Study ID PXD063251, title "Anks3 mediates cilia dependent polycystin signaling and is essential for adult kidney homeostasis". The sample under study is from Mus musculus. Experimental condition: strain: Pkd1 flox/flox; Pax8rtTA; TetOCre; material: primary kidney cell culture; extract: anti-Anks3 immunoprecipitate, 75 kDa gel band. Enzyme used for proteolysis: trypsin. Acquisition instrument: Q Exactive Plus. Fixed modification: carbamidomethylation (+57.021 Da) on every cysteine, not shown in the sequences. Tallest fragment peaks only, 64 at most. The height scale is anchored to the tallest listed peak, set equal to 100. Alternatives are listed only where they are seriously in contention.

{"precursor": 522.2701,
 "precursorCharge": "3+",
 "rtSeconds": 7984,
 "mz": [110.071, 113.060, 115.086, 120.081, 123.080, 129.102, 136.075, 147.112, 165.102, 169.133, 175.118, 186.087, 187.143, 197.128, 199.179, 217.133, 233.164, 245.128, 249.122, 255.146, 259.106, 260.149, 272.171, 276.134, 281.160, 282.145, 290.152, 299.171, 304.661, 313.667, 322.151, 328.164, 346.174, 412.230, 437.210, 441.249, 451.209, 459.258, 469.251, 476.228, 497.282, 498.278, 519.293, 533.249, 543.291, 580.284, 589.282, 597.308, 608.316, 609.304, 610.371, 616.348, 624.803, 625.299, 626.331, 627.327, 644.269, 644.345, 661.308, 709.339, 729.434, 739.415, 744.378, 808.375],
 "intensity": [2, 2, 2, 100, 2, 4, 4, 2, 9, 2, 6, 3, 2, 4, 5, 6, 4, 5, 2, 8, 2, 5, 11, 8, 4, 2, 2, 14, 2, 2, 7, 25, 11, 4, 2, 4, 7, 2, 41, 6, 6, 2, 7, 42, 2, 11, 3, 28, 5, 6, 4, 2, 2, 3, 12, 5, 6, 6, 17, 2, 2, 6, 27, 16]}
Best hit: QGLPFTIFQGGM(+15.99)PR [confident, 99%]
Theoretical neutral mass: 1563.7868 Da; Mass error: +1.1 ppm; Share of listed intensity explained: 75%; Cleavages seen: 10 of 13; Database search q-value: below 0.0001; From protein: LLGL scribble cell polarity complex component 2 (Llgl2, Q3TJ91); Organism: Mus musculus
Marked peaks: 120.081 [F immonium]; 175.118 [y1]; 186.087 [b2]; 217.133 [int PF-CO]; 245.128 [int PF]; 249.122 [int FT]; 255.146 [y2-NH3]; 272.171 [y2]; 276.134 [int FQ]; 281.160 [b3-H2O]; 282.145 [b3-NH3]; 299.171 [b3]; 328.164 [int PFT-H2O]; 346.174 [int PFT]; 412.230 [y4-CH4SO]; 459.258 [int LPFT]; 469.251 [y5-CH4SO]; 476.228 [y4]; 533.249 [y5]; 543.291 [b5]; 597.308 [y6-CH4SO]; 616.348 [a6]; 625.299 [y11-NH3++]; 626.331 [b6-H2O]; 644.345 [b6]; 661.308 [y6]; 739.415 [b7-H2O]; 744.378 [y7-CH4SO]; 808.375 [y7]